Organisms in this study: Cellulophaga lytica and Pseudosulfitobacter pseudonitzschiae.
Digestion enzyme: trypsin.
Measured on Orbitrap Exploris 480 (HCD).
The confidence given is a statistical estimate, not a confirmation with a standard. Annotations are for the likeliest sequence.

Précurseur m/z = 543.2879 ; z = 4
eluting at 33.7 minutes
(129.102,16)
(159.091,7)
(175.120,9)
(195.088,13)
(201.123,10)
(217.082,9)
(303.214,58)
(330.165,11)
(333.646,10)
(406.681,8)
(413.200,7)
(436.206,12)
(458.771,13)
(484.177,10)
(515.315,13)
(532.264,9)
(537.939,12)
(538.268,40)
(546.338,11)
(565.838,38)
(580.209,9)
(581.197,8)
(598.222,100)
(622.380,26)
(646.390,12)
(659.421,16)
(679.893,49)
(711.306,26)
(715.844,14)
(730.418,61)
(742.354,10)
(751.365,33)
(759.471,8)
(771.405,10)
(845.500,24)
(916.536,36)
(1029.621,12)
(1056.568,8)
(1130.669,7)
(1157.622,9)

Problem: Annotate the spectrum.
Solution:
* 159.091 = immonium W
* 175.120 = y1+
* 195.088 = b2+
* 217.082 = internal-TD
* 303.214 = y2+
* 330.165 = internal-ITD
* 406.681 = b8++
* 458.771 = y7++
* 484.177 = b5+
* 515.315 = y8++
* 546.338 = y4+
* 565.838 = y9++
* 580.209 = b6-H2O+
* 581.197 = b6-NH3+
* 598.222 = b6+
* 622.380 = y10++
* 659.421 = y5+
* 679.893 = y11++
* 711.306 = b7+
* 730.418 = y12++
* 845.500 = y6+
* 916.536 = y7+
* 1029.621 = y8+
* 1130.669 = y9+

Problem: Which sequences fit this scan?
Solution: GHSSDNITDLTIAWLKDKR
Confidence: 99%

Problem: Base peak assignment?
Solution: m/z 598.222 corresponds to b6+, i.e. the first 6 residues (GHSSDN), charge 1+.

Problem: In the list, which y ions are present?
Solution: y1, y2, y4, y5, y6, y7, y8, y9, y10, y11 and y12.

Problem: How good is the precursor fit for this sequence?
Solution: The theoretical value, m/z 543.2867, yields a relative error of +2.1 ppm.